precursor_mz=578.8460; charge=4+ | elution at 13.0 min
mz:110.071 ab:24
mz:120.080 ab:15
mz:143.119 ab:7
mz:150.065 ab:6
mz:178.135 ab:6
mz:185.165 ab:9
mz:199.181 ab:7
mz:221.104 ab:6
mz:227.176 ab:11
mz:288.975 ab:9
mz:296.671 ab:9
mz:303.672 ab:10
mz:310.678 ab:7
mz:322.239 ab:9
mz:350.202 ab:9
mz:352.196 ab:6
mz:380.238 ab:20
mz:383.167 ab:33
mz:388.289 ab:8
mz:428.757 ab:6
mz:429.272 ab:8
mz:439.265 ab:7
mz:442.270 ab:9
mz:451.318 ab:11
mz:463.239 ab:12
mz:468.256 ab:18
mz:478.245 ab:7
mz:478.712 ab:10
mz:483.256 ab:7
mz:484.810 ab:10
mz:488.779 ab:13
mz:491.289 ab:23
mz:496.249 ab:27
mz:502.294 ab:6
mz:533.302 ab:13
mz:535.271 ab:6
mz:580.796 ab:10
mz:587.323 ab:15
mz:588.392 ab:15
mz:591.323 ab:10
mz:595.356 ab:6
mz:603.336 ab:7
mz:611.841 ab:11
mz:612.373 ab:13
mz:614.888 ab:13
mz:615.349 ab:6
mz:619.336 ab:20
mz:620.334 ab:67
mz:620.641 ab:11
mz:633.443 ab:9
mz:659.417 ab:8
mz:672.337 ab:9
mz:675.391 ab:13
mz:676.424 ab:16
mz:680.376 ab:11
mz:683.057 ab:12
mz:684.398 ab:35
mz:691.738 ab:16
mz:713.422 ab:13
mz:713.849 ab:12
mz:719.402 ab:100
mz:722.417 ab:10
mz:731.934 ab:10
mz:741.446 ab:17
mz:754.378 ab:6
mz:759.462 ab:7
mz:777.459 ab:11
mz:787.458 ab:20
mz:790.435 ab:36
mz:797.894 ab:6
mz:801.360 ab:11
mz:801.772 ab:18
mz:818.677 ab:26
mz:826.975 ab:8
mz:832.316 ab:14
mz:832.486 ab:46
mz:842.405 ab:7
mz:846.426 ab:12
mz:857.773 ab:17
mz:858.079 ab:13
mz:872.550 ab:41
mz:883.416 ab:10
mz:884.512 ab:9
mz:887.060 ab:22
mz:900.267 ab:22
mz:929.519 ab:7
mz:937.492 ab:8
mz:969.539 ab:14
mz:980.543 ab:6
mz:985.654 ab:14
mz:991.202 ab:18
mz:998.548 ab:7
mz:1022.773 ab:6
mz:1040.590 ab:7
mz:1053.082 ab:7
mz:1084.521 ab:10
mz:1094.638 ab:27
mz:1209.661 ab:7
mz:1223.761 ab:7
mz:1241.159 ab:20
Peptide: [TMTpro]-WEVLIGSTHILT[Dehydrated]PQK[TMTpro]
Probability correct: 0.90
Elemental formula: C96[13C]14H176N22[15N]4O27
Monoisotopic mass: 2311.3549 Da
Error: -0.0 ppm
Matched intensity: 37%
Bonds covered: 11 of 14
Source protein: Syntaxin-binding protein 1 (STXBP1, P61764)
Protein positions: 563-577
Species: Homo sapiens
Neutral mass: 2311.355 Da
Peak labels: {"immonium H": 110.071, "int. THI": 352.196, "y4^2+": 380.238, "int. GSTH": 383.167, "y1": 451.318, "y6-NH3^2+": 484.810, "b1": 491.289, "y8^2+": 612.373, "b2": 620.334, "y10-H2O^2+": 675.391, "y3": 676.424, "y10^2+": 684.398, "b3": 719.402, "y11-H2O^2+": 731.934, "y4-H2O": 741.446, "y4": 759.462, "b11^2+": 777.459, "b4": 832.486, "y5": 872.550, "y6": 985.654, "y8": 1223.761}

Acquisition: Species sampled: Homo sapiens. Recorded for this sample: run type: fraction series; material: spinal cord tissue; extract: high-pH reversed-phase peptide fraction; fraction: 43. Proteins were subjected to digestion with trypsin. Instrument and fragmentation method: Orbitrap Astral, HCD.